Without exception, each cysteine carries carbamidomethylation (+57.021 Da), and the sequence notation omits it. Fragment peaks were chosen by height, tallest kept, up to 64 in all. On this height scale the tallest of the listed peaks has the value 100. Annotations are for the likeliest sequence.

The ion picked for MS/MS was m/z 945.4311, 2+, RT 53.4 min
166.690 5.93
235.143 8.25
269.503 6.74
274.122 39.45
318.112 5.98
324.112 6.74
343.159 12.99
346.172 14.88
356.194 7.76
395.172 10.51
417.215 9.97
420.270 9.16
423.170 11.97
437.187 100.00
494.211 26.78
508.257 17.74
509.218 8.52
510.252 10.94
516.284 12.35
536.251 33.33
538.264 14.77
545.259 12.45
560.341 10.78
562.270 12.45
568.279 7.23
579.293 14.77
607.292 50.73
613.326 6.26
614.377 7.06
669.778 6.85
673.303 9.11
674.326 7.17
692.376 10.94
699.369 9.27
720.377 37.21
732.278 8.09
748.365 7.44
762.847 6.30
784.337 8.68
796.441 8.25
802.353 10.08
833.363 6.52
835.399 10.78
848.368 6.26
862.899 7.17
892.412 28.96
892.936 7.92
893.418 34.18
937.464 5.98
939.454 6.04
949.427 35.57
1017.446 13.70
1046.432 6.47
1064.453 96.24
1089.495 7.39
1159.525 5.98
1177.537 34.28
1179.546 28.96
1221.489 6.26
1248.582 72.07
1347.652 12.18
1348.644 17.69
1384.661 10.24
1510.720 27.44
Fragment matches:
| m/z | ion |
|---|---|
| 274.12 | b2 +LC |
| 437.19 | b3 +Y |
| 536.25 | b4 +V |
| 607.29 | b5 +A |
| 720.38 | b6 +L |
| 835.40 | b7 +D |
| 508.26 | a4 |
| 579.29 | a5 |
| 423.17 | int(CYV) |
| 494.21 | int(CYVA) |
Best hit: LCYVALDFEQEMAMVA (prob. 0.65)
Observed mass: 1888.848 Da

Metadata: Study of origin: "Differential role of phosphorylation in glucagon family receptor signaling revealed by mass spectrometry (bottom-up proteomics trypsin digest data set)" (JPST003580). The sample derives from Homo sapiens. Sample conditions: strain: FreeStyle 293-F; material: cells; treatment: glucagon (1-29); dose: 1 µM; time: 10 min. Proteins were cut into peptides with trypsin.